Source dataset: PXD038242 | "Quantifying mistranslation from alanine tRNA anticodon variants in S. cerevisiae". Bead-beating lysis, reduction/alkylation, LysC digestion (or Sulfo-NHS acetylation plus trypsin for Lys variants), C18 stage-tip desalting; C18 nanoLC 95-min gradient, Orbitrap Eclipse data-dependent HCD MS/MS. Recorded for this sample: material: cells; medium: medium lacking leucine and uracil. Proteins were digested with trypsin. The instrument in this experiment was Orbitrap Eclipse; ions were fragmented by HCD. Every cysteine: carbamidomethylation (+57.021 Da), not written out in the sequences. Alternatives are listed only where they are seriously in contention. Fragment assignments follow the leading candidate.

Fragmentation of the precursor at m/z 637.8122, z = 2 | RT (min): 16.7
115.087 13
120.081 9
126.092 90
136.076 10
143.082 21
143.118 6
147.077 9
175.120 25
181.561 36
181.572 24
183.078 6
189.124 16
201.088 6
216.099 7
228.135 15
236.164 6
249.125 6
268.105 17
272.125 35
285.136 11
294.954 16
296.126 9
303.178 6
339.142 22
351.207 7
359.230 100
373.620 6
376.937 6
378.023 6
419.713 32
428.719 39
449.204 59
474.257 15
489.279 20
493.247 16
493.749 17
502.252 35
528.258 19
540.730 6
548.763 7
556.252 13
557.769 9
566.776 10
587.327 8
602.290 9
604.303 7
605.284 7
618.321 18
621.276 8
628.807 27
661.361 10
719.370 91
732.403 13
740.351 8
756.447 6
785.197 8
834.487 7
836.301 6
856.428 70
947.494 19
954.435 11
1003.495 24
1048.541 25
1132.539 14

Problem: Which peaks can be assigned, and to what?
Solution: 175.120 [y1], 303.178 [y2], 489.279 [y4], 618.321 [y5], 719.370 [y6], 856.428 [y7], 428.719 [y7++], 1003.495 [y8], 502.252 [y8++], 1132.539 [y9], 566.776 [y9++], 602.290 [y10++], 143.082 [b2], 272.125 [b3], 556.252 [b5], 419.713 [y7-H2O++], 493.247 [y8-H2O++], 557.769 [y9-H2O++], 954.435 [b9-H2O], 115.087 [a2], 528.258 [a5], 628.807 [prec-H2O++], 183.078 [int AE-H2O], 201.088 [int AE], 228.135 [int VQ], 285.136 [int FH], 120.081 [Imm-F], 493.749 [y8-H2O++ iso1]

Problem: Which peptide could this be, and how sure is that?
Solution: AAEFHTESVQR
Certainty: near certain
Runners-up: none found

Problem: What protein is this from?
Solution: Asparagine synthetase [glutamine-hydrolyzing] 1 (ASN1, P49089), residues 386 to 396; it is shared, with other genes numbering 1.

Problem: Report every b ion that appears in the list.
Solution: b2, b3 and b5.

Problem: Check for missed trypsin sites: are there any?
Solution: Count: 0.